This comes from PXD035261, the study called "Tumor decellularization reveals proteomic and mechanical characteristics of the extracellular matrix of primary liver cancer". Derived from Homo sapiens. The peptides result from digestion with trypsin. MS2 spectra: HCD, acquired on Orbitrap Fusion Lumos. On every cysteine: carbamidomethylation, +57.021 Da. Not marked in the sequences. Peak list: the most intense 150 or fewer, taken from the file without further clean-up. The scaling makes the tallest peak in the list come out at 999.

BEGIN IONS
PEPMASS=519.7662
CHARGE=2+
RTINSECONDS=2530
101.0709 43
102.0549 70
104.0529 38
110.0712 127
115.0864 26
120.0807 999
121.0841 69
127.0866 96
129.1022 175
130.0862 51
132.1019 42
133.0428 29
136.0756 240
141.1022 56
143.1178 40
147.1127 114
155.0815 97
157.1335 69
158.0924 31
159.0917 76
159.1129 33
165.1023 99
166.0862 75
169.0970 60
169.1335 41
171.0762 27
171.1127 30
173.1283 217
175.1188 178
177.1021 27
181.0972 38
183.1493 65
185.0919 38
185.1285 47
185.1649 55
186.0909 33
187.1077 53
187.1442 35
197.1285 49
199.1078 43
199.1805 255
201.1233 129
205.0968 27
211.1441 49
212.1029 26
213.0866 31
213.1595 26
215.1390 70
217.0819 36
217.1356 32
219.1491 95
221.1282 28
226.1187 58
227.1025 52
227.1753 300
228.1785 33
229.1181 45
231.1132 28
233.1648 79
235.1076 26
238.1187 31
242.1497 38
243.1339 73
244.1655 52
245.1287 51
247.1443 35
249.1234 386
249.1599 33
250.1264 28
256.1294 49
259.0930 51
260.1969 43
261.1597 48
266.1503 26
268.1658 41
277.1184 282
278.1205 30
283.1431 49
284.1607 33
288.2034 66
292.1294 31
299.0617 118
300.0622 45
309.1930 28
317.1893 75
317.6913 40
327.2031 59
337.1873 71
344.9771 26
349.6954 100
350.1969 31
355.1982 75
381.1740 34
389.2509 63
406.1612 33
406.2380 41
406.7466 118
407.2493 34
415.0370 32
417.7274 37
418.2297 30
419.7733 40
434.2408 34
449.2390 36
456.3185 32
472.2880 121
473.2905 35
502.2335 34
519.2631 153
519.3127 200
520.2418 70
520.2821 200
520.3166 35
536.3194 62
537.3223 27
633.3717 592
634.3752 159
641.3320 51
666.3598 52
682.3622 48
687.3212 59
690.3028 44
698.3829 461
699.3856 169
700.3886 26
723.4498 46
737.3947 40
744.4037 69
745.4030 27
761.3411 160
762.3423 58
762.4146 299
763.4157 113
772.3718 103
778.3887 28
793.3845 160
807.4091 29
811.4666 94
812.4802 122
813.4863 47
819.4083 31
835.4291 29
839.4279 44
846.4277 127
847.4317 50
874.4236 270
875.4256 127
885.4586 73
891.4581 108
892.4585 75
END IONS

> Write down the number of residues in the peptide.
It has 8 residues.

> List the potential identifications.
FEEPFTIR, probability 99%

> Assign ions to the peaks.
{"102.0549": "imm. E", "120.0807": "imm. F", "121.0841": "imm. F isotope", "158.0924": "y1-NH3", "175.1188": "y1", "249.1234": "a2", "250.1264": "a2 isotope", "277.1184": "b2", "278.1205": "b2 isotope", "288.2034": "y2", "317.1893": "y5++", "317.6913": "y5++ isotope", "389.2509": "y3", "406.1612": "b3", "536.3194": "y4", "537.3223": "y4 isotope", "633.3717": "y5", "634.3752": "y5 isotope", "744.4037": "y6-H2O", "745.4030": "y6-H2O isotope", "762.4146": "y6", "763.4157": "y6 isotope", "874.4236": "y7-NH3", "875.4256": "y7-NH3 isotope", "891.4581": "y7", "892.4585": "y7 isotope"}

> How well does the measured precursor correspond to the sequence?
The m/z calculates to 519.7664, so the error is -0.3 ppm.

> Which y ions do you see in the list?
y1, y2, y3, y4, y5, y6 and y7.

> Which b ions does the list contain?
b2 and b3.